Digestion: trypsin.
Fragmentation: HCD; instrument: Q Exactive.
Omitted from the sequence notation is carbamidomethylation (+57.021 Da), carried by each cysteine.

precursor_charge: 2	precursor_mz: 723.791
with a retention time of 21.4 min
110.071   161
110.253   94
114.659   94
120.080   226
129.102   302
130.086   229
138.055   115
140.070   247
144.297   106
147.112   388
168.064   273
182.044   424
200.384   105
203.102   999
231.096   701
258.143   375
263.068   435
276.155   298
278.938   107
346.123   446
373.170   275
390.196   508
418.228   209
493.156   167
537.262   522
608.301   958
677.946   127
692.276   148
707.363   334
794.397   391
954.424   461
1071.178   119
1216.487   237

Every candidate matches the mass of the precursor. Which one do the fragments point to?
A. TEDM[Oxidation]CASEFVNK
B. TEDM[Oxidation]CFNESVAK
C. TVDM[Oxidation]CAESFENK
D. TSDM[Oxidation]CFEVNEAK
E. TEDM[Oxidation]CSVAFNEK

E; TEDM[Oxidation]CSVAFNEK.

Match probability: 0.90
Annotation: 120.08 -> imm F, 129.10 -> y1-H2O, 130.09 -> y1-NH3, 147.11 -> y1, 203.10 -> a2, 231.10 -> b2, 258.14 -> y2-H2O, 263.07 -> int DM[Oxidation], 276.16 -> y2, 346.12 -> b3, 373.17 -> y3-NH3, 390.20 -> y3, 493.16 -> b4, 537.26 -> y4, 608.30 -> y5, 707.36 -> y6, 794.40 -> y7, 954.42 -> y8, 1216.49 -> y10